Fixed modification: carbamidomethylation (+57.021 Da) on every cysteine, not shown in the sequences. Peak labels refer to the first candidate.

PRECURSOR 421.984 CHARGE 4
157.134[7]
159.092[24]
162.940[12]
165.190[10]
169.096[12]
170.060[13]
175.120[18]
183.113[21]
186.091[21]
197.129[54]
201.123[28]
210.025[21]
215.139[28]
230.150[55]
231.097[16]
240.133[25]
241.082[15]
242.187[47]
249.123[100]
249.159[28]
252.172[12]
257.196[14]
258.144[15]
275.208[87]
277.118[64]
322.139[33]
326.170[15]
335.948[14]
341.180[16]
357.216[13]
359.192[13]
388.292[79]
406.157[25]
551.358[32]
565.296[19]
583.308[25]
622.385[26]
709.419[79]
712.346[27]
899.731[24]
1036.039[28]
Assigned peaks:
m/z 275.208: y2 +KK
m/z 388.292: y3 +I
m/z 551.358: y4 +Y
m/z 622.385: y5 +A
m/z 709.419: y6 +S
m/z 277.118: b2 +FE
m/z 406.157: b3 +E
m/z 257.196: y2-H2O
m/z 249.123: a2
m/z 197.129: internal IT-H2O
m/z 215.139: internal IT
m/z 230.150: internal TK
m/z 240.133: internal KE-H2O
m/z 242.187: internal IK
m/z 258.144: internal KE
m/z 322.139: internal SAY
m/z 341.180: internal TKE-H2O
m/z 357.216: internal KEV
m/z 359.192: internal TKE
Sequence: FEEITKEVSAYIKK, probability 0.99
Mods: none; Matched intensity: 66%; Bonds covered: 7 of 13; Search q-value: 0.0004; Order taken from the database: F1-E2, I4-V8

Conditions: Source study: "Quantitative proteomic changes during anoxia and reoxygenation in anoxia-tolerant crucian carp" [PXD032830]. The study asks how the proteome of the anoxia-tolerant crucian carp responds to anoxia and reoxygenation. Brain, heart and liver from fish kept in normoxia, five days of anoxia, or five days of anoxia plus one day of reoxygenation (six fish per group) were analysed by label-free proteomics. Digestion enzyme: trypsin. Acquisition instrument: Q Exactive.